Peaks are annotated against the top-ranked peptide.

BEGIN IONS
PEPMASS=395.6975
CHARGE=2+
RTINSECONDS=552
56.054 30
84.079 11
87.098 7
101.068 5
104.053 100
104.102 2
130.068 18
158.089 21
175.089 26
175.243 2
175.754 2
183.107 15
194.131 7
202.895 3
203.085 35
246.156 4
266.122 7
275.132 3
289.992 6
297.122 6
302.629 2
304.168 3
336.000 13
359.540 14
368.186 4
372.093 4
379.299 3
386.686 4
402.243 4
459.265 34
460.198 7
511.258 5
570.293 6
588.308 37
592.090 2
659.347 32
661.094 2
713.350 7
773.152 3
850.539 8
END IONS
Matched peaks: y(3) (402.24), y(4) (459.27), y(5) (588.31), y(6) (659.35), b(2) (203.09), y(5)-H2O (570.29), a(2) (175.09), precursor-H2O^2 (386.69), imm. M (104.05)
Likeliest peptide: MAEGQVR
Confidence: firm
Formula: C31H55N11O11S
Matched intensity: 55%
Bonds covered: 4 of 6
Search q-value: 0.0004
Protein match: CBS domain-containing protein (HFX_5231, I3RA03)
Residues the ladder does not order: Q5-R7

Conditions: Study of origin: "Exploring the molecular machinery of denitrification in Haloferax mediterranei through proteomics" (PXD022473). The sample is from Haloferax mediterranei ATCC 33500. Membrane pellet solubilised with Triton X-100, enriched by DEAE-Sepharose then Q-Sepharose; TCA precipitation, reduction, alkylation, trypsin in-solution digestion, C18 desalting; Agilent 1290 LC with AdvanceBio peptide mapping column, 6550 QTOF, positive ESI, Auto MS/MS top 20. The sample: strain: R-4 (ATCC 33500); material: membrane fraction (detergent micelles); genotype: wild type; treatment: anaerobic with 50 mM nitrate (denitrifying); time: 6 days anaerobic incubation; medium: 20% salt water with 0.5% yeast extract; extract: Triton X-100 solubilised membrane proteins; method: reversed-phase peptide LC, positive ESI QTOF, Auto MS/MS. Digestion enzyme: trypsin. MS/MS fragmentation: CID.